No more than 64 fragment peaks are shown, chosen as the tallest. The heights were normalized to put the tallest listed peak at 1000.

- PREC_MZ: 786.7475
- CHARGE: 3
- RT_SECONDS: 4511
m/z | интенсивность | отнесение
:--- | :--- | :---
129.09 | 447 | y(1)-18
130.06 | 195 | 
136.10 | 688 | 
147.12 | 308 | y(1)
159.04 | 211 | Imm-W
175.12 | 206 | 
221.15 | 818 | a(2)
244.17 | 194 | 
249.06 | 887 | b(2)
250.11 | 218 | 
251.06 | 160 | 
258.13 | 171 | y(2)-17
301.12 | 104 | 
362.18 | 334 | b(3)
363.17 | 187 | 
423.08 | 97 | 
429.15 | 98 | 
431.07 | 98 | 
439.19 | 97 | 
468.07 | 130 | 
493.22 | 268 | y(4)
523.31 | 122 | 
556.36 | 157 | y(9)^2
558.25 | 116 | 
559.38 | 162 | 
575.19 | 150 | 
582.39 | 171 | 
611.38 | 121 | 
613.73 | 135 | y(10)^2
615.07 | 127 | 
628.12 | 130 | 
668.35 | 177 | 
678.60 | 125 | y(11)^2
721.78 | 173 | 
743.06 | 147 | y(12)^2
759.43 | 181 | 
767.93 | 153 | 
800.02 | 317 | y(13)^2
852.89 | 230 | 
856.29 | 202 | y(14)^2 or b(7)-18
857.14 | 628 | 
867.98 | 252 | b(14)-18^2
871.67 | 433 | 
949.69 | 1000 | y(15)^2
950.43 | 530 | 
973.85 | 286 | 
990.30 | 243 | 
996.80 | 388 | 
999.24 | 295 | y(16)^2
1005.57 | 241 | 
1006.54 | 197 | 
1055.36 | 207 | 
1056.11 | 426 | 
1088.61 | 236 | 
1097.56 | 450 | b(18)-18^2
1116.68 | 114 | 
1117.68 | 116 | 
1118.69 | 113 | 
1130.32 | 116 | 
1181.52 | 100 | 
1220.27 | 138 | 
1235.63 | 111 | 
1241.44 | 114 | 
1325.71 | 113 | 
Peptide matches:
#1 TFLVWINEEDHLRVISMQK	0.99
Mods: none
Formula: C107H168N28O30S
Calculated monoisotopic mass: 2357.2202 Da
Bond coverage: 10 of 18
Measured neutral mass: 2357.221 Da
Order not shown by the fragments: T1-F2, W5-I6, H11-I15, S16-Q18

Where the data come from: Source organism: Xenopus laevis. Sample details: material: egg extract; extract: biotinylated H3.3 N-terminal tail peptide pull-down, streptavidin beads. Protease: trypsin. The measurements used Orbitrap Fusion as the mass spectrometer and HCD for fragmentation. Low-resolution MS/MS; allow 0.5 m/z on fragment masses.